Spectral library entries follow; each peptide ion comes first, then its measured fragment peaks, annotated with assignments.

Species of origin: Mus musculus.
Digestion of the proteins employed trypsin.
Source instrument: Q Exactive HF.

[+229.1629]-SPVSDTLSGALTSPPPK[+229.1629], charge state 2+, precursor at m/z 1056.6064
169.134/4 (internal PV-CO)
173.150/3
176.160/4
188.160/3
197.129/4 (internal PV)
225.124/30
230.171/54 (whole tag)
243.134/35
284.161/3 (internal PVS)
289.207/7 (a1)
301.188/3
314.208/13
317.202/19 (b1)
342.203/34
376.276/54 (y1)
399.188/5 (internal PVSD)
408.720/3
473.329/24 (y2)
485.330/5 (a3)
505.318/4
513.323/9 (b3)
528.284/3
570.382/38 (y3)
600.355/4 (b4)
602.372/100
667.435/52 (y4)
715.383/24 (b5)
715.457/13
754.468/5 (y5)
798.420/3 (b6-H2O)
816.432/12 (b6)
901.523/3 (a7)
929.516/8 (b7)
998.538/3 (b8-H2O)
1016.544/5 (b8)
1073.572/7 (b9)
1116.615/3 (a10)
1144.606/13 (b10)
1257.695/5 (b11)
1428.759/3
Confidence: confident

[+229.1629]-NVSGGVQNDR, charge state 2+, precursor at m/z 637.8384
101.072/11 (immonium Q)
112.088/13 (immonium R-NH3)
116.071/10
158.093/18 (y1-NH3)
173.150/7
175.119/100 (y1)
176.160/5
188.160/9
230.171/58 (whole tag)
273.120/11 (y2-NH3)
273.156/5
273.213/5
285.166/6
301.150/5 (internal VSGG)
316.218/19 (a1)
344.214/59 (b1)
370.136/5
387.162/11 (y3-NH3)
404.191/7 (y3)
415.288/20 (a2)
443.282/20 (b2)
515.222/6 (y4-NH3)
530.315/14 (b3)
587.338/9 (b4)
616.363/6 (a5)
629.326/7 (prec-NH3++)
644.358/64 (b5)
715.431/23 (a6)
743.427/26 (b6)
745.364/9 (y7)
832.392/28 (y8)
871.486/10 (b7)
931.463/14 (y9)
1045.506/11
1099.522/10
1100.536/11
1102.526/7
1116.542/20
1117.541/48
1120.549/28
Confidence: confident

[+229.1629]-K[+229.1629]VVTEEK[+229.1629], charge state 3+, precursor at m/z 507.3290
110.072/10
173.150/7
175.119/6
176.160/7
186.153/7
188.160/10
230.171/100 (whole tag)
247.197/7
276.167/7
280.221/29
294.218/25 (b1++)
302.562/6
329.755/38
343.258/6
343.752/19 (b2++)
376.276/32 (y1)
379.289/12
393.286/13 (b3++)
430.302/10
432.313/9
433.310/6
473.329/7
494.333/8
505.319/15 (y2)
529.372/6
532.378/6
551.314/5
587.430/12 (b1)
634.362/11 (y3)
681.424/10
681.926/19
683.429/17
686.498/7 (b2)
735.410/28 (y4)
834.478/13 (y5)
933.547/9 (y6)
1203.708/7
1205.716/16
1209.735/9
1211.732/8
Confidence: confident

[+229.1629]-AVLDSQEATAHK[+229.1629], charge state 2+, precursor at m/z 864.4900
110.072/17 (immonium H)
156.077/4
173.150/5
175.120/5
176.160/6
186.153/4
188.160/7
230.171/100 (whole tag)
273.213/25 (a1)
301.208/63 (b1)
372.282/19 (a2)
376.276/54 (y1)
400.276/51 (b2)
485.366/4 (a3)
513.330/44 (y2)
513.367/5
584.373/24 (y3)
628.388/64 (b4)
685.421/13 (y4)
715.419/12 (b5)
732.447/6
756.458/17 (y5)
800.473/7
815.484/5 (a6)
825.467/4 (b6-H2O)
843.480/13 (b6)
885.502/8 (y6)
944.530/6 (a7)
972.523/25 (b7)
1043.560/17 (b8)
1100.592/24 (y8)
1126.597/7 (b9-H2O)
1144.608/13 (b9)
1197.631/7 (b10-H2O)
1215.633/14
1328.702/7 (y10)
1352.697/4 (b11)
1569.847/5
1570.846/12
1573.861/7
Confidence: confident